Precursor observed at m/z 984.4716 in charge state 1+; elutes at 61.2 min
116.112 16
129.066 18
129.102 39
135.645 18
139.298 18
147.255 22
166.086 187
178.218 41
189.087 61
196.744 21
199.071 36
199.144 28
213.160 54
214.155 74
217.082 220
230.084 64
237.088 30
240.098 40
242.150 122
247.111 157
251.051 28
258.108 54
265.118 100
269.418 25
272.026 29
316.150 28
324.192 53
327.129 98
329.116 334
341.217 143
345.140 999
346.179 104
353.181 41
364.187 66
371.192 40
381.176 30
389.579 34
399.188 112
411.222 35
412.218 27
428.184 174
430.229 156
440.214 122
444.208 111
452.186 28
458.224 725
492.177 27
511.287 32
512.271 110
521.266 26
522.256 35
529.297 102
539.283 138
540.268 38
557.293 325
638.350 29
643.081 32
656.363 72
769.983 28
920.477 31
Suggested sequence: SEQLVVM(ox)Y [99%]
Mods: oxidation on M7
Explained intensity: 76%
Bond coverage: 5 of 7
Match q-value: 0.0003
Protein match: Nucleus accumbens-associated protein 2 (NACC2, Q96BF6)
Protein's organism: Homo sapiens
Order not shown by the fragments: S1-E2, M7-Y8
Interpreted peaks: 345.140 -> b(3)+ | 458.224 -> b(4)+ | 329.116 -> y(2)+ | 557.293 -> b(5)+ | 217.082 -> b(2)+ | 428.184 -> y(3)+ | 247.111 -> internal VM(ox) | 430.229 -> a(4)+ | 341.217 -> internal QLV | 539.283 -> b(5)-H2O+ | 242.150 -> internal QL | 440.214 -> b(4)-H2O+ | 346.179 -> internal VVM(ox) | 529.297 -> a(5)+ | 265.118 -> y(2)-CH4SO+ | 214.155 -> internal QL-CO | 656.363 -> b(6)+ | 364.187 -> y(3)-CH4SO+ | 189.087 -> a(2)+ | 258.108 -> internal EQ | 213.160 -> internal LV | 353.181 -> internal EQL-H2O | 371.192 -> internal EQL | 240.098 -> internal EQ-H2O | 540.268 -> b(5)-NH3+ | 920.477 -> precursor-CH4SO+ | 638.350 -> b(6)-H2O+ | 199.144 -> internal VV

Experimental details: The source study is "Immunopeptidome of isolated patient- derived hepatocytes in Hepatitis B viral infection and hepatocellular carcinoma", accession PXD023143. In terms of species, the sample is from Homo sapiens. Sample details: extract: HLA-I bound peptides (immunoprecipitation). No protease was added before measurement. Acquisition details: instrument Orbitrap Fusion Lumos, fragmentation HCD.